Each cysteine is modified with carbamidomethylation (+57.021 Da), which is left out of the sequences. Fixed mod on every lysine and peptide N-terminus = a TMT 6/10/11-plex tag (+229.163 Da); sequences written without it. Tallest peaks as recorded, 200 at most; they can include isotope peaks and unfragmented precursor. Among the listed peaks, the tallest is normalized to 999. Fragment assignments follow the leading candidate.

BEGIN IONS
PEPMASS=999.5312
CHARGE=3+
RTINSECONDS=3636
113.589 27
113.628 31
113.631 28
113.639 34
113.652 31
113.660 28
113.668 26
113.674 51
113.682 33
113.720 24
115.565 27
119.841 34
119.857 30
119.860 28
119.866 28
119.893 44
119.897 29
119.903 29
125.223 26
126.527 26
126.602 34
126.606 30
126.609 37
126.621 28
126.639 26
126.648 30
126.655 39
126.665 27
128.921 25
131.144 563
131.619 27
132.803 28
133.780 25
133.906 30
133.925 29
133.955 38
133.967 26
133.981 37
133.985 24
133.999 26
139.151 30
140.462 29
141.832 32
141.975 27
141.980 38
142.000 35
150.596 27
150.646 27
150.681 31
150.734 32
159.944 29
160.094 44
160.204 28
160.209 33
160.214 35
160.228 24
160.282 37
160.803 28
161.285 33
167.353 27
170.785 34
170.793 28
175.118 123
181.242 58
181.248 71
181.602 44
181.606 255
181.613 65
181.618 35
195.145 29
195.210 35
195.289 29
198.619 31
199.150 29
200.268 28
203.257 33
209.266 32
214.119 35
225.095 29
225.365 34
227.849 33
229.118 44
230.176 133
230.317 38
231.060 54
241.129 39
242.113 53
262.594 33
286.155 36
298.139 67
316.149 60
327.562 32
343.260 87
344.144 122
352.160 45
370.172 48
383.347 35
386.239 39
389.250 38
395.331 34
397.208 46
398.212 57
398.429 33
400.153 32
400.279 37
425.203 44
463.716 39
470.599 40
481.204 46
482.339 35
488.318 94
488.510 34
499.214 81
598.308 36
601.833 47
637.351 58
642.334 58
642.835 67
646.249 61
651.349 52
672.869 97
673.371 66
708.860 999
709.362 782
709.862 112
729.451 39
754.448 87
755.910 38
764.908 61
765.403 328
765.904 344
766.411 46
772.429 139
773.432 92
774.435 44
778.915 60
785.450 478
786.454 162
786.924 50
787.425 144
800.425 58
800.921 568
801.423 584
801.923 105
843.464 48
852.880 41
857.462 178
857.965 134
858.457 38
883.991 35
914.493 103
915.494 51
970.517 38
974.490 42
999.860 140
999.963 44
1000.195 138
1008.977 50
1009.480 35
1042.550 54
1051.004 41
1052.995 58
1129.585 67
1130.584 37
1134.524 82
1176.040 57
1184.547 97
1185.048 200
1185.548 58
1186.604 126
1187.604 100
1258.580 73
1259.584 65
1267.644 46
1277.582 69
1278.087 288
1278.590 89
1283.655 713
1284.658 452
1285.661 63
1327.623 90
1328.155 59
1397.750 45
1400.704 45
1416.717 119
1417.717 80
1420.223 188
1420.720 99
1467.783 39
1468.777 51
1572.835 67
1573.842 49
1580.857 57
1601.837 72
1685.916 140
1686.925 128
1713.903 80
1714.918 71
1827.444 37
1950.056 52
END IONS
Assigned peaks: 175.118 -> y1, 389.250 -> y3, 488.318 -> y4, 785.450 -> y7, 914.493 -> y8, 1042.550 -> y9, 1186.604 -> y11, 1283.655 -> y12, 642.334 -> y12²⁺, 1467.783 -> y14, 1580.857 -> y15, 343.260 -> b1, 400.279 -> b2, 386.239 -> b5²⁺, 1129.585 -> b8, 651.349 -> b10²⁺, 1416.717 -> b11, 708.860 -> b11²⁺, 765.403 -> b12²⁺, 800.921 -> b13²⁺, 1713.903 -> b14, 857.462 -> b14²⁺, 754.448 -> b5-NH3, 642.835 -> b10-NH3²⁺, 1685.916 -> a14, 229.118 -> internal DL, 242.113 -> internal PGS, 298.139 -> internal EPA, 370.172 -> internal PGSQ, 397.208 -> internal PAEV, 499.214 -> internal PGSQE, 646.249 -> internal PCTTAD, 131.144 -> reporter, 709.362 -> b11²⁺ isotope, 709.862 -> b11²⁺ 2nd isotope, 765.904 -> b12²⁺ isotope, 766.411 -> b12²⁺ 2nd isotope, 786.454 -> y7 isotope, 801.423 -> b13²⁺ isotope, 801.923 -> b13²⁺ 2nd isotope, 857.965 -> b14²⁺ isotope, 915.494 -> y8 isotope, 1130.584 -> b8 isotope, 1187.604 -> y11 isotope, 1284.658 -> y12 isotope, 1285.661 -> y12 2nd isotope, 1417.717 -> b11 isotope, 1468.777 -> y14 isotope, 1686.925 -> a14 isotope, 1714.918 -> b14 isotope
Peptide call: LGNTRPCTTADLALPGSQEPAEVTLR - 0.99
Modified residues: only the fixed ones
Calculated monoisotopic mass: 2995.5600 Da
Precursor mass error: +3.9 ppm
Bond coverage: 16 of 25
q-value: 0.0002
Protein: Anaerobic glycerol-3-phosphate dehydrogenase subunit A (glpA, P0A9C1)
Location: 373-398
Taxon: Escherichia coli
Observed mass: 2995.572 Da

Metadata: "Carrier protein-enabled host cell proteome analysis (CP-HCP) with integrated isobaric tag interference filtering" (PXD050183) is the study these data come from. The material is from Escherichia coli. Sample conditions: strain: DH5-alpha; material: cell lysate digest; medium: LB broth. Enzyme: trypsin. MS/MS on Orbitrap Fusion, fragmentation by HCD.